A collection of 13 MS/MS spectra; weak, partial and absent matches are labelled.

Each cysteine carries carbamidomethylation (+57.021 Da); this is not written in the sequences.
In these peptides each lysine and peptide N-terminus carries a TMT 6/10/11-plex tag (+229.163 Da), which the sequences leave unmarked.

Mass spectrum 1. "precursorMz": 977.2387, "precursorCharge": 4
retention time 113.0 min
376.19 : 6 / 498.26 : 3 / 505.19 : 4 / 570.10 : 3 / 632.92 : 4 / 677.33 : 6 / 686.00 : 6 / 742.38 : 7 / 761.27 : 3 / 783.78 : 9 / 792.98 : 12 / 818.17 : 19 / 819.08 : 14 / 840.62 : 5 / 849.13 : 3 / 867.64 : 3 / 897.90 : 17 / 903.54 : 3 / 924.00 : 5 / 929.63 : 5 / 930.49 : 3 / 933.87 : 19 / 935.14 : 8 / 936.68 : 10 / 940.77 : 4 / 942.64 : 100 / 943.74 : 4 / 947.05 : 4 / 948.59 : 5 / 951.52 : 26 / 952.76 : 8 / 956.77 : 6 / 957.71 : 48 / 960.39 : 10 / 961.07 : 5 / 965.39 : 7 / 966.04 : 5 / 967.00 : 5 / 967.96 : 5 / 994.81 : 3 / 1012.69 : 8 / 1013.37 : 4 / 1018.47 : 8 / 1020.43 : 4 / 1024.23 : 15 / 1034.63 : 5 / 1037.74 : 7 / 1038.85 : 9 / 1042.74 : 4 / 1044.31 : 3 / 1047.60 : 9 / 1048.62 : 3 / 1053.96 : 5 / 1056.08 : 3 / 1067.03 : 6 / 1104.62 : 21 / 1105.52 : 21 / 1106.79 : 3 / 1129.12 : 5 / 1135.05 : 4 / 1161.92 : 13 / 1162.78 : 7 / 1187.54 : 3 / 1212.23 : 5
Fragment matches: [(376.19, "y1 +K"), (505.19, "y2 +E"), (897.90, "y14²⁺"), (1056.08, "y18²⁺"), (1104.62, "y19²⁺ +P"), (1161.92, "y20²⁺ +N"), (1212.23, "y21²⁺ +T"), (792.98, "b13²⁺"), (933.87, "b16²⁺ or y15²⁺")]
Shortlist:
  NDNFQFGSSSGLTNPASSAPFQFGVSTLGQQEK (90%)
Modified residues: only the fixed ones | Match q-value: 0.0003 | Organism: Mus musculus

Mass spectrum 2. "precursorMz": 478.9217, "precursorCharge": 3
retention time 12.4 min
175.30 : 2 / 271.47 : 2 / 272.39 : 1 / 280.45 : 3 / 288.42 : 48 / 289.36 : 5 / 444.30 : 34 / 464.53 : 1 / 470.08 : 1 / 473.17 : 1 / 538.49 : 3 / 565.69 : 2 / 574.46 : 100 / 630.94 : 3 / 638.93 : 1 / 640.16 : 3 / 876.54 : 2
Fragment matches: [(175.30, "y1 +R"), (288.42, "y2 +L"), (280.45, "y4²⁺ +RD"), (876.54, "b6"), (574.46, "b8²⁺ +RD"), (630.94, "b9²⁺ +L")]
Shortlist:
  SSTQQDRDLR (90%)
Modified residues: only the fixed ones | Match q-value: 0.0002 | Organism: Mus musculus

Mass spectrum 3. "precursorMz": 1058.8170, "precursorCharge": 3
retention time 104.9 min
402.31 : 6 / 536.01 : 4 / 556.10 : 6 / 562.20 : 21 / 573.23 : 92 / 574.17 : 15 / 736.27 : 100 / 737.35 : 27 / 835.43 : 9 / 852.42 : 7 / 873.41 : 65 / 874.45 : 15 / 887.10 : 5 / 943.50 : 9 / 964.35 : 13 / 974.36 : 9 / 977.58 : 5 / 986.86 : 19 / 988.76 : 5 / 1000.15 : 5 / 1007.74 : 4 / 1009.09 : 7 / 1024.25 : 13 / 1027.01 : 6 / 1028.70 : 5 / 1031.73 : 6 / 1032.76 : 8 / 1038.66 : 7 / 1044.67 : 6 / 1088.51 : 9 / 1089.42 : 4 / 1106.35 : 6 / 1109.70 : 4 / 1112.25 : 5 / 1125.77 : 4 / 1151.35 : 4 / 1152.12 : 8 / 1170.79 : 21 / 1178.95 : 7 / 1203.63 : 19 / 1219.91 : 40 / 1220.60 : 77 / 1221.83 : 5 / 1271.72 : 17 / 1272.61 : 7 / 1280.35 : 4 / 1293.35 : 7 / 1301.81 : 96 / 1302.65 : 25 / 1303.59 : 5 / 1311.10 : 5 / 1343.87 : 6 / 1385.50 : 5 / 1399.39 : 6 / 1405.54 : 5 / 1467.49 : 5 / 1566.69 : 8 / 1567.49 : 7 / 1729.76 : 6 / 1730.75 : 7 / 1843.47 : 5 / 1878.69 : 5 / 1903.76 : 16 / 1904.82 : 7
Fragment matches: [(573.23, "y5"), (736.27, "y6 +Y"), (835.43, "y7 +V"), (964.35, "y8 +E"), (1271.72, "y10 +CF"), (986.86, "y16²⁺"), (1151.35, "y19²⁺ +TND"), (402.31, "b2 +TA"), (562.20, "b3 +C"), (873.41, "b6 +PTI"), (974.36, "b7 +T"), (1088.51, "b8 +N"), (1203.63, "b9 +D"), (852.42, "b13²⁺"), (1903.76, "b15 +SL"), (1032.76, "b16²⁺ +C"), (1170.79, "b18²⁺ +FE"), (1219.91, "b19²⁺ +V"), (1301.81, "b20²⁺ +Y"), (943.50, "b15-H2O²⁺"), (1405.54, "b22-H2O²⁺"), (574.17, "y5+i"), (737.35, "y6+i"), (874.45, "b6+i"), (1089.42, "b8+i"), (1904.82, "b15+i")]
Shortlist:
  TACPTITNDPDCQSLCFEVYPETAR (99%)
Modified residues: only the fixed ones | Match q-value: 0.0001

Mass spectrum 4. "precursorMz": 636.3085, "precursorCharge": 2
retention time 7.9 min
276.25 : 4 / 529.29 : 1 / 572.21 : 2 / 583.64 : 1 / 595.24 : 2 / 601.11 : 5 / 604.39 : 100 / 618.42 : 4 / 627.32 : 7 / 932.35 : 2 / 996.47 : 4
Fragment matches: [(276.25, "y2 +TR"), (996.47, "b7"), (529.29, "b3-NH3"), (627.32, "parent-H2O²⁺")]
Shortlist:
  TQSSSM[Oxidation]ETR (60%)

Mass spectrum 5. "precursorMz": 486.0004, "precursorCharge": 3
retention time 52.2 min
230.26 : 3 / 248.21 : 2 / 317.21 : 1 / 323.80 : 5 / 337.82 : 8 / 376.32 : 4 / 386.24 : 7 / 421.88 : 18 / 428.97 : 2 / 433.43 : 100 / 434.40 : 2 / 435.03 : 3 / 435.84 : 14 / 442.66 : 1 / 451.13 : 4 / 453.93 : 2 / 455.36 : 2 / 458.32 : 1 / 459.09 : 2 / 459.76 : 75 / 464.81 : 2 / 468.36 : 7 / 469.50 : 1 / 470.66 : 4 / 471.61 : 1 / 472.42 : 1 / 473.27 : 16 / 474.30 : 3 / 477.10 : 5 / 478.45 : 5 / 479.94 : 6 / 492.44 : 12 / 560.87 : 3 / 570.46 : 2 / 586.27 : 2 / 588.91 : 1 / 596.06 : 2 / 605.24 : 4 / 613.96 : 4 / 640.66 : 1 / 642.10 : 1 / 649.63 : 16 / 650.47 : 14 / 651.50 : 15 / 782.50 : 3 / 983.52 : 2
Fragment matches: [(376.32, "y1 +K"), (473.27, "y2 +P"), (782.50, "y5 +PVL"), (570.46, "y6²⁺ +K"), (337.82, "b2²⁺ +SK"), (386.24, "b3²⁺ +P"), (435.84, "b4²⁺ +V"), (492.44, "b5²⁺ +L"), (455.36, "y2-H2O"), (474.30, "y2+i")]
Shortlist:
  SKPVLPK (90%)
Modified residues: only the fixed ones | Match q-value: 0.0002 | Organism: Mus musculus

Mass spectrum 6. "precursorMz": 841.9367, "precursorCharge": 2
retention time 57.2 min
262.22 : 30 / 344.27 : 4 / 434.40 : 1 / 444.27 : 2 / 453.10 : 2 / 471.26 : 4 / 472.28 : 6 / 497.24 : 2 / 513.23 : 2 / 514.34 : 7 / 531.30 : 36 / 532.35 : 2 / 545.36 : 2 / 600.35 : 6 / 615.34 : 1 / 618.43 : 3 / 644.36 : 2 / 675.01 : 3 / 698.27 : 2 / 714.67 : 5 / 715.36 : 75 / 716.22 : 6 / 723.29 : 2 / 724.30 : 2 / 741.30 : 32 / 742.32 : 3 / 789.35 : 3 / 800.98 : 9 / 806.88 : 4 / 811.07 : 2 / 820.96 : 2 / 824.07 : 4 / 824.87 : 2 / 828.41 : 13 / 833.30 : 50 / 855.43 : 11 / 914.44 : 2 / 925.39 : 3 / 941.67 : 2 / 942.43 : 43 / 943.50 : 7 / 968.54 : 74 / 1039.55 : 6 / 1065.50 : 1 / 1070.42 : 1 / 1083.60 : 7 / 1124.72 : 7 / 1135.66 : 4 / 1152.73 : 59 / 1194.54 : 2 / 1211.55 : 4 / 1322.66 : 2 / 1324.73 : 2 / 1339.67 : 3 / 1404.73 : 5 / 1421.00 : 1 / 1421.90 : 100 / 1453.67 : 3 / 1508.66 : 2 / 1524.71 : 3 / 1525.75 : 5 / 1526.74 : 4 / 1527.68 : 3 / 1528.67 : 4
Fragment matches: [(262.22, "y2 +SR"), (531.30, "y5 +PGD"), (644.36, "y6 +L"), (741.30, "y7 +P"), (855.43, "y8 +N"), (968.54, "y9 +L"), (1083.60, "y10 +D"), (1211.55, "y11 +Q"), (1339.67, "y12 +Q"), (344.27, "b1 +N"), (472.28, "b2 +Q"), (600.35, "b3 +Q"), (715.36, "b4 +D"), (828.41, "b5 +L"), (942.43, "b6 +N"), (1039.55, "b7 +P"), (1152.73, "b8 +L"), (1421.90, "b11 +PGD"), (1508.66, "b12 +S"), (513.23, "y5-H2O"), (514.34, "y5-NH3"), (1322.66, "y12-NH3"), (698.27, "b4-NH3"), (925.39, "b6-NH3"), (1135.66, "b8-NH3"), (1404.73, "b11-NH3"), (444.27, "a2"), (914.44, "a6"), (1124.72, "a8"), (833.30, "parent-H2O²⁺"), (532.35, "y5+i"), (716.22, "b4+i"), (742.32, "y7+i"), (943.50, "b6+i")]
Shortlist:
  NQQDLNPLPGDSR (99%)
Modified residues: only the fixed ones | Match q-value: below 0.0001 | Organism: Mus musculus

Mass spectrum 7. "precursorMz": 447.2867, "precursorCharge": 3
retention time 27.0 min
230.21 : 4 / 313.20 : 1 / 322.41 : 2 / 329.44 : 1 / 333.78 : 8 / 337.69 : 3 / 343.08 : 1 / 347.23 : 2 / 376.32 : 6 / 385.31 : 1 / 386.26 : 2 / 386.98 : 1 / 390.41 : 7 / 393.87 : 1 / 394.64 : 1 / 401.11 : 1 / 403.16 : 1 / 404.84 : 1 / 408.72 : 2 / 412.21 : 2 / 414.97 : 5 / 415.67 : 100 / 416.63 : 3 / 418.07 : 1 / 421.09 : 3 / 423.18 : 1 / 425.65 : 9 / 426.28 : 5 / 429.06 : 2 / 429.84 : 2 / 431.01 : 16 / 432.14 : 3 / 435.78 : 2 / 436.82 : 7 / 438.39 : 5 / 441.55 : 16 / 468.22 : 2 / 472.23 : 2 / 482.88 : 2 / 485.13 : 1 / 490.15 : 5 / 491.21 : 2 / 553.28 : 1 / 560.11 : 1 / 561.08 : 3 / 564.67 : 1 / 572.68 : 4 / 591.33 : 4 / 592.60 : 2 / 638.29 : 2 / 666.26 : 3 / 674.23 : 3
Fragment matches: [(490.15, "y2 +NK"), (561.08, "y3 +A"), (674.23, "y4 +I"), (337.69, "y4²⁺"), (666.26, "b4"), (333.78, "b4²⁺"), (425.65, "b6²⁺ +IA"), (441.55, "parent-H2O³⁺"), (491.21, "y2+i")]
Shortlist:
  SHVIIANK (95%)
Modified residues: only the fixed ones | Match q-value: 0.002 | Organism: Mus musculus

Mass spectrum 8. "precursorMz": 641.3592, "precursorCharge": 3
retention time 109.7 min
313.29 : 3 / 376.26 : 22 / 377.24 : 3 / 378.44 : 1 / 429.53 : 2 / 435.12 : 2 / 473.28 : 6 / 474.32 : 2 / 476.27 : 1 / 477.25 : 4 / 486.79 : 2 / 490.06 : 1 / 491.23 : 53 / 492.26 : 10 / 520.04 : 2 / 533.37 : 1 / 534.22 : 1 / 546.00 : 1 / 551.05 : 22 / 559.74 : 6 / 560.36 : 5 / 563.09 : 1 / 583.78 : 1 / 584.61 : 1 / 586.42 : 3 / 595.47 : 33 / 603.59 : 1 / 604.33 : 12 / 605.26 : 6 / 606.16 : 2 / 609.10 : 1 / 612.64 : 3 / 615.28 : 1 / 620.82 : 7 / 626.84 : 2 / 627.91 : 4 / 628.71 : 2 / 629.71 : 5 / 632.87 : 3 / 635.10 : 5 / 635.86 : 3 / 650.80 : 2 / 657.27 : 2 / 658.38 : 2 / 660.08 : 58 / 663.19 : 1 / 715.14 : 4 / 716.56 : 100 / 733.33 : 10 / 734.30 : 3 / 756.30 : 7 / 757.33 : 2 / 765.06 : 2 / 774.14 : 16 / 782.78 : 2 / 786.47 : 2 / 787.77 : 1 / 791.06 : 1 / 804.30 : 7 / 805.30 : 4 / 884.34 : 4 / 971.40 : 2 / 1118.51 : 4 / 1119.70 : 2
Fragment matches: [(376.26, "y1 +K"), (491.23, "y2 +D"), (604.33, "y3 +L"), (733.33, "y4 +E"), (804.30, "y5 +A"), (756.30, "b5"), (884.34, "b6 +Q"), (1118.51, "b8 +SF"), (559.74, "b8²⁺"), (595.47, "b9²⁺ +A"), (660.08, "b10²⁺ +E"), (716.56, "b11²⁺ +L"), (774.14, "b12²⁺ +D"), (473.28, "y2-H2O"), (477.25, "b7-H2O²⁺"), (551.05, "b8-H2O²⁺"), (377.24, "y1+i"), (474.32, "y2-H2O+i"), (492.26, "y2+i"), (605.26, "y3+i"), (734.30, "y4+i"), (757.33, "b5+i"), (805.30, "y5+i"), (1119.70, "b8+i")]
Shortlist:
  ADQLVQSFAELDK (99%)
Modified residues: only the fixed ones | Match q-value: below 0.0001 | Organism: Mus musculus

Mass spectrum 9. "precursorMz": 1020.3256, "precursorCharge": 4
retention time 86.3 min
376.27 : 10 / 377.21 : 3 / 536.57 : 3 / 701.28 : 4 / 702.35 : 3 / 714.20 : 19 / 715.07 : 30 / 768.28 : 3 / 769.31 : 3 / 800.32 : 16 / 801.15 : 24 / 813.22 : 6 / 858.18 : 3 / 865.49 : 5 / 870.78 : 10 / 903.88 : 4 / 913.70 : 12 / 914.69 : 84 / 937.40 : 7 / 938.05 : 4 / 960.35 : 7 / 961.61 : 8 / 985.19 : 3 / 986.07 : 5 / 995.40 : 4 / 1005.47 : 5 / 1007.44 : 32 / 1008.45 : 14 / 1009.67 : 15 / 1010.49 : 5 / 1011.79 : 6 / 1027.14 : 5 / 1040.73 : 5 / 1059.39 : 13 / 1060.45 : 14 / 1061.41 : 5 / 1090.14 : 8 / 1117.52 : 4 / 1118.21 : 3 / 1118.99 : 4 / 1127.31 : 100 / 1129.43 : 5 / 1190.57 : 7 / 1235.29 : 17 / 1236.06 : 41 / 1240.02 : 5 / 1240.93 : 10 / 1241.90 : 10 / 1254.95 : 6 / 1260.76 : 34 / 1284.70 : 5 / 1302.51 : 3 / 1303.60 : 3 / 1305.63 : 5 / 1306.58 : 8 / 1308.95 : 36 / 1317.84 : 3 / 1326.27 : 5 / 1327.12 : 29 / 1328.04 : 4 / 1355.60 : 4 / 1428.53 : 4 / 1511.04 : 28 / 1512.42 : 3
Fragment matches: [(376.27, "y1 +K"), (536.57, "y7²⁺"), (800.32, "y13²⁺"), (858.18, "y14²⁺ +D"), (870.78, "y21³⁺"), (1007.44, "y25³⁺"), (1059.39, "b8"), (1326.27, "b22²⁺"), (1235.29, "b32³⁺"), (377.21, "y1+i")]
Shortlist:
  APNTSLFVPLTVKPQGPSADGDVGAELTRPLDK (90%)
Modified residues: only the fixed ones | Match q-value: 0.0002 | Organism: Mus musculus

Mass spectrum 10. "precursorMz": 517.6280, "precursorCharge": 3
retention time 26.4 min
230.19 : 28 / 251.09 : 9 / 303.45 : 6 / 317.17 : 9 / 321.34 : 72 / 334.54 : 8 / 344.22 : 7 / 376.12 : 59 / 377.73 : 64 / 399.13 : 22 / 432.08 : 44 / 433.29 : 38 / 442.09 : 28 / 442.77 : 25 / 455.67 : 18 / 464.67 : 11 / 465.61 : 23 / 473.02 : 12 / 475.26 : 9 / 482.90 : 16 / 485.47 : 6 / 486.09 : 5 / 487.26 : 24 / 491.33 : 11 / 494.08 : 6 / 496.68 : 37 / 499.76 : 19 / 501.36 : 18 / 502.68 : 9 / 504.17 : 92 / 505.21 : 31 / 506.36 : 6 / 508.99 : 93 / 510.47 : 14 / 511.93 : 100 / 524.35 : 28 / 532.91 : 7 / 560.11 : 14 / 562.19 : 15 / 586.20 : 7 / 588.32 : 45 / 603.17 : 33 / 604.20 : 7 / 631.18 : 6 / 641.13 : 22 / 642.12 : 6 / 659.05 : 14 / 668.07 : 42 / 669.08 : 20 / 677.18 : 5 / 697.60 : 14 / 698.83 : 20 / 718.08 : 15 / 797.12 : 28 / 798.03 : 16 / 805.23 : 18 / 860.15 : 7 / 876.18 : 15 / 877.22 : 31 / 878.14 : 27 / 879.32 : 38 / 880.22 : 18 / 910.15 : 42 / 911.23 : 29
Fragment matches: [(376.12, "y1 +K"), (504.17, "y2 +Q"), (641.13, "y3 +H"), (377.73, "y4²⁺ +L"), (442.09, "y5²⁺ +E"), (499.76, "y6²⁺ +D"), (668.07, "b4"), (334.54, "b4²⁺"), (797.12, "b5 +E"), (399.13, "b5²⁺"), (910.15, "b6 +L"), (455.67, "b6²⁺"), (524.35, "b7²⁺ +H"), (588.32, "b8²⁺ +Q"), (486.09, "y2-H2O"), (505.21, "y2+i"), (642.12, "y3+i"), (669.08, "b4+i"), (798.03, "b5+i"), (911.23, "b6+i")]
Shortlist:
  HSVDELHQK (99%)
Modified residues: only the fixed ones | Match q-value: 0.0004 | Organism: Mus musculus

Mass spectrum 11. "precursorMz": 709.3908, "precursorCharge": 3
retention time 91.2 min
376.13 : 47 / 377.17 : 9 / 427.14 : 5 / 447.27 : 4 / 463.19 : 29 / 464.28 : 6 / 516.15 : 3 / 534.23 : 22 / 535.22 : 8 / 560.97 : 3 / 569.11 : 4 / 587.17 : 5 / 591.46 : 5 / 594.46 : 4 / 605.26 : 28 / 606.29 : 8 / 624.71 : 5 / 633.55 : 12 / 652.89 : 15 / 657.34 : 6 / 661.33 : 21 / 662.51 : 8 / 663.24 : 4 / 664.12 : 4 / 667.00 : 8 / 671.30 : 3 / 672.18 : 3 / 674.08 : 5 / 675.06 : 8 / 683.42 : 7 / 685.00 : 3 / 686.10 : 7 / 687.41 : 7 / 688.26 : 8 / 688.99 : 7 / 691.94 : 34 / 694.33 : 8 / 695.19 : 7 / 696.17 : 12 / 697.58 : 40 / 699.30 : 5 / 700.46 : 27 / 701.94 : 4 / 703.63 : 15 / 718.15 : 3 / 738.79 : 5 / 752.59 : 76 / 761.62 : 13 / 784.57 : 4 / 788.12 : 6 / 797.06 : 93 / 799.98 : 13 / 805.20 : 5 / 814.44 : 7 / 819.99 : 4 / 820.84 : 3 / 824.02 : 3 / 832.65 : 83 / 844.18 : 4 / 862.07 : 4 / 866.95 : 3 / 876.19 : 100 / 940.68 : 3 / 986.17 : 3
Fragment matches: [(376.13, "y1 +K"), (463.19, "y2 +S"), (534.23, "y3 +A"), (661.33, "b10²⁺"), (797.06, "b13²⁺ +SIA"), (832.65, "b14²⁺ +A"), (876.19, "b15²⁺ +S"), (605.26, "y4 or b3"), (752.59, "b12-H2O²⁺ or y13-H2O²⁺"), (761.62, "y13²⁺ or b12²⁺"), (703.63, "parent-H2O³⁺"), (464.28, "y2+i"), (535.22, "y3+i")]
Shortlist:
  FLDEGSLCGLSIAASK (99%)
Modified residues: only the fixed ones | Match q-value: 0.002 | Organism: Mus musculus

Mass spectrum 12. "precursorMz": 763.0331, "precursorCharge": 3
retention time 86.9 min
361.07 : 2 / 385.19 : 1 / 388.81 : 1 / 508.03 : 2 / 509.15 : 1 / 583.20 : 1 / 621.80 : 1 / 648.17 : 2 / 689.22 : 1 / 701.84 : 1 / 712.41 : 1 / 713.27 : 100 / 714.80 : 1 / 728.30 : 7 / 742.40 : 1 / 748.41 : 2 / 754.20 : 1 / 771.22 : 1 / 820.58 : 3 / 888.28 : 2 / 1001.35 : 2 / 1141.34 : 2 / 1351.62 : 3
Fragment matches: [(820.58, "b12²⁺")]
Shortlist:
  FENDNWGLDGYVSSGLER (60%)

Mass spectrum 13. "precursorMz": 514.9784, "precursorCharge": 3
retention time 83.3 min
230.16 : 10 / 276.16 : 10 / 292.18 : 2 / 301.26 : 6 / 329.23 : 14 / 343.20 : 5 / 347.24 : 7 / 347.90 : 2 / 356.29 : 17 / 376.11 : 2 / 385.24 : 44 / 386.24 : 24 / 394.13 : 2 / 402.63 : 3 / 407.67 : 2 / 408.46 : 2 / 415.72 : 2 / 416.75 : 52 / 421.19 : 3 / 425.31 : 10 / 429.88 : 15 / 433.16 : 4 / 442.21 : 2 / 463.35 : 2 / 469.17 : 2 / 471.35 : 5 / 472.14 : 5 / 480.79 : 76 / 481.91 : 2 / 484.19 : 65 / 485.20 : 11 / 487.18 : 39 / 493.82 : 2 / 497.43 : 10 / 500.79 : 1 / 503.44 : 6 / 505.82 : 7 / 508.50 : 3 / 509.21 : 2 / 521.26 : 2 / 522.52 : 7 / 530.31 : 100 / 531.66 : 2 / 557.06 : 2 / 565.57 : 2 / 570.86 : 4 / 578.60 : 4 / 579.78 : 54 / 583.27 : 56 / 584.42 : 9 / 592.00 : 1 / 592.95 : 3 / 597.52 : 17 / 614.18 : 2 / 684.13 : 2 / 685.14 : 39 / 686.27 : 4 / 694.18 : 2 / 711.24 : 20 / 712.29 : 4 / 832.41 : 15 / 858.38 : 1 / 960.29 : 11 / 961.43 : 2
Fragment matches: [(385.24, "y3 +PLR"), (484.19, "y4 +V"), (583.27, "y5 +V"), (292.18, "y5²⁺"), (711.24, "y6 +Q"), (356.29, "y6²⁺"), (858.38, "y7 +F"), (429.88, "y7²⁺"), (493.82, "y8²⁺ +Q"), (329.23, "b1 +V"), (442.21, "b2 +L"), (557.06, "b3 +D"), (832.41, "b5 +QF"), (416.75, "b5²⁺"), (960.29, "b6 +Q"), (480.79, "b6²⁺"), (530.31, "b7²⁺ +V"), (579.78, "b8²⁺ +V"), (570.86, "b8-H2O²⁺"), (301.26, "a1"), (685.14, "b10²⁺ or b4"), (485.20, "y4+i"), (584.42, "y5+i"), (712.29, "y6+i"), (961.43, "b6+i")]
Shortlist:
  VLDQFQVVPLR (99%)
Modified residues: only the fixed ones | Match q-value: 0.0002 | Organism: Mus musculus

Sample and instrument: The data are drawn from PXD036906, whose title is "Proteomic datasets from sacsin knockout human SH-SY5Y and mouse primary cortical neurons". Origin (species): Mus musculus. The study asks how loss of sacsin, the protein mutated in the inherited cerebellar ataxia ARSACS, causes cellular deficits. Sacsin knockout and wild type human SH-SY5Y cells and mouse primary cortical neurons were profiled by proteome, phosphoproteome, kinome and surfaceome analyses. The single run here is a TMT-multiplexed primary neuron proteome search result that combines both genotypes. The protease here was trypsin. Fragment ions were generated by CID. Fragment m/z values are accurate only to about 0.5.